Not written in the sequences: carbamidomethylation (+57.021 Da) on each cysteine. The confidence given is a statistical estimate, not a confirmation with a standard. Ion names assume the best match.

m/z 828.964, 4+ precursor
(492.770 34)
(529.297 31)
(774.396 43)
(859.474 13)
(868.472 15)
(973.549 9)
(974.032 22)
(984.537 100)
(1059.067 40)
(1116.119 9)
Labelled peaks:
m/z 984.54: y(10)
m/z 774.40: y(8)
m/z 1059.07: b(21)²⁺
m/z 492.77: y(10)²⁺
m/z 529.30: y(5)
m/z 868.47: b(17)²⁺
m/z 859.47: b(17)-H2O²⁺
m/z 973.55: b(19)²⁺
Best hit: AGLLHQLATLPAHPDSLPINGLVPISGTPLGDK
Certainty: uncertain, 60%
Measured neutral mass: 3311.827 Da

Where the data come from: The sample was taken from Caulobacter vibrioides. Conditions of this sample: strain: NA1000 derivative; material: cells; extract: anti-FLAG co-immunoprecipitation after formaldehyde crosslinking. Digestion was done with trypsin. These are HCD spectra acquired on Q Exactive Plus.